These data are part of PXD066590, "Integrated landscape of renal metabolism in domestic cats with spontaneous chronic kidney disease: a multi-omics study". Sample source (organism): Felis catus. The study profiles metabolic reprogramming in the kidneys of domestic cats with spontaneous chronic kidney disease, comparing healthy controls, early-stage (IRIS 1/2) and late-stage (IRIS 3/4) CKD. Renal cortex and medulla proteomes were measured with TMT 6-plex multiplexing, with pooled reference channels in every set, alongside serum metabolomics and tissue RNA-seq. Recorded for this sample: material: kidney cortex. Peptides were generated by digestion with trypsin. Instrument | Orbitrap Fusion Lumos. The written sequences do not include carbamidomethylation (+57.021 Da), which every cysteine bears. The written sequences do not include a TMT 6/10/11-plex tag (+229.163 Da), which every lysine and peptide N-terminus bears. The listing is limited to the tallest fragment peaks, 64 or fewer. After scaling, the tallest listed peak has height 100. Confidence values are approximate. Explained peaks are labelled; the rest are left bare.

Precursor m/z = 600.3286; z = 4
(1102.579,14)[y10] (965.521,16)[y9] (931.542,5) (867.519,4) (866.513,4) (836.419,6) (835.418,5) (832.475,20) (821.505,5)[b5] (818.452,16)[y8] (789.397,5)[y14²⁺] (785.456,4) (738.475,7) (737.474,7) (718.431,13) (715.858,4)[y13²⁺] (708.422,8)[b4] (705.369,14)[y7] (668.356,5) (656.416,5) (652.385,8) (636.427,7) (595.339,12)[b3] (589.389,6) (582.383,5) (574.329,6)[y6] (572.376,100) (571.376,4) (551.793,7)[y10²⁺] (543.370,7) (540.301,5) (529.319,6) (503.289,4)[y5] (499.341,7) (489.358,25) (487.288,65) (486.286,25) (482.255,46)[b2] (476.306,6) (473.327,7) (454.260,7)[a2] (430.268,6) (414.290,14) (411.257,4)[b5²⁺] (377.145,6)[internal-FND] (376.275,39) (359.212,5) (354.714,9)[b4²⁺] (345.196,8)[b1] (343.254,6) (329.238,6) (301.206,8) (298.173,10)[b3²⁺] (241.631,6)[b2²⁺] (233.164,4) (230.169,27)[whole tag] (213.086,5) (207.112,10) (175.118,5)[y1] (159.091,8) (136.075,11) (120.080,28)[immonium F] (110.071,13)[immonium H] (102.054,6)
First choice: DHILLFNDVHFLMASLGAR [high]
Error: +1.0 ppm
Intensity explained: 36%
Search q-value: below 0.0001
Protein match: Tetratricopeptide repeat protein 38 (TTC38, A0ABI8A2Z4)
Position in protein: 300-318
Species: Felis catus
Measured neutral mass: 2397.285 Da
Order not shown by the fragments: N7-V9, S15-A18